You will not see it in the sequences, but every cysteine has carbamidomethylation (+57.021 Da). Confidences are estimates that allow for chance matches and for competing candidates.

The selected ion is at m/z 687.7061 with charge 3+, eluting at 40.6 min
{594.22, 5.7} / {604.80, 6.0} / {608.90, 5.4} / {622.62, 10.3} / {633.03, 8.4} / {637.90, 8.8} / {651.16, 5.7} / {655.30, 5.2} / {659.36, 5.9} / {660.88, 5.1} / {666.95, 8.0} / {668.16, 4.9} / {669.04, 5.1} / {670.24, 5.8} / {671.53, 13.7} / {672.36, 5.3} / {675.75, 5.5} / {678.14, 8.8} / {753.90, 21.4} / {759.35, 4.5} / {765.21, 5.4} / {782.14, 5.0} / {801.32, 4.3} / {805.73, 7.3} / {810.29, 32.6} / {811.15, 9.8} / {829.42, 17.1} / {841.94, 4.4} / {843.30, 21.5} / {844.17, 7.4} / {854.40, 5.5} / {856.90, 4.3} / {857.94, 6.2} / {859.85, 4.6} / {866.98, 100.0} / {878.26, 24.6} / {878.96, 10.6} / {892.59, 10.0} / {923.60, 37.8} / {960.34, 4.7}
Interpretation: NTILIMTSNLGATALRDEK, 90%
Theoretical neutral mass: 2060.0936 Da; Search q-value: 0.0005; From protein: ATP-dependent Clp protease ATP-binding subunit ClpC (C8U37_12244, A0A2T5IC84); Location: 658-676
Annotated peaks:
637.90 y12^2+
753.90 y14^2+
810.29 y15^2+
866.98 y16^2+
923.60 y17^2+

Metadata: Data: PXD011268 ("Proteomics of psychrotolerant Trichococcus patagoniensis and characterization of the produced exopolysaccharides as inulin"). Sample from Trichococcus patagoniensis. Recorded for this sample: strain: DSM 18806T; material: cells; treatment: growth at 30 °C; extract: French press lysate, in-gel tryptic digest; fraction: gel slice a. Proteins were proteolysed with trypsin. How were the spectra acquired? On LTQ Orbitrap, using CID. Fragment m/z values are accurate only to about 0.5.